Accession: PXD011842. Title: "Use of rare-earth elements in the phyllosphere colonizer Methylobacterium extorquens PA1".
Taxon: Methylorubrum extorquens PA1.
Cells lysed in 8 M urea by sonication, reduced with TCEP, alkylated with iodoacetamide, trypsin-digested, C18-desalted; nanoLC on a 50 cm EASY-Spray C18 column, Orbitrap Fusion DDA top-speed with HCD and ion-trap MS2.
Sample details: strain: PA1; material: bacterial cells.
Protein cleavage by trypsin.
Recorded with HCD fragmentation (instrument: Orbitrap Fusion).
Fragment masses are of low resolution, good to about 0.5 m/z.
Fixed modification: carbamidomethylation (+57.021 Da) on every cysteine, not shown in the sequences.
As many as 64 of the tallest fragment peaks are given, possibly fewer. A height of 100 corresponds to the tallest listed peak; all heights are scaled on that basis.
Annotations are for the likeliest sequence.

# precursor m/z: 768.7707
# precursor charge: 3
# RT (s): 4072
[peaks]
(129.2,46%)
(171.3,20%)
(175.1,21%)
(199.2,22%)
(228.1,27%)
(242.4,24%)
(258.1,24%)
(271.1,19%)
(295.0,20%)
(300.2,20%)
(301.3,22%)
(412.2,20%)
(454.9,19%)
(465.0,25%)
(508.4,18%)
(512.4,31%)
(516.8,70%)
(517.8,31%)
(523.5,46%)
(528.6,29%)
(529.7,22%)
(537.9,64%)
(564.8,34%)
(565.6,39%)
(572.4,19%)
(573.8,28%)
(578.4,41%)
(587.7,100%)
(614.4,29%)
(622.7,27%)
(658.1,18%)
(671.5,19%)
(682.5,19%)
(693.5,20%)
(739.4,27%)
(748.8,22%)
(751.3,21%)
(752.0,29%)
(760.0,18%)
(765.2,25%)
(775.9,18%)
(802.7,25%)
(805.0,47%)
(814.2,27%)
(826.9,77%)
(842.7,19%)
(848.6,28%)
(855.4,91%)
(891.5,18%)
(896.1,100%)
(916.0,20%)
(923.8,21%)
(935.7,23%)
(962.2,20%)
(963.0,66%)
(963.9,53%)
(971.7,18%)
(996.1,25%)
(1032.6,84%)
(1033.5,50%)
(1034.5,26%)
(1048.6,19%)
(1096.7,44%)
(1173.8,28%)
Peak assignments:
ion	m/z
y7	848.6
y8 +S	935.7
y9 +P	1032.6
y9²⁺	516.8
y19³⁺	693.5
b2 +VK	228.1
b10²⁺	537.9
b11 +V	1173.8
b11²⁺	587.7
b16²⁺	842.7
y1-H2O	129.2
b11-H2O²⁺	578.4
y9 iso1	1033.5
Proposed sequence: VKGSKGELQFVVPSQVVVEFK - very likely, 90%
Elemental formula: C107H174N26O30 | Theoretical neutral mass: 2303.2889 Da | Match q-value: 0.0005 | Organism: Methylorubrum extorquens | Precursor neutral mass: 2303.290 Da | Order taken from the database: V1-K2, G3-F10, Q15-V16, V17-K21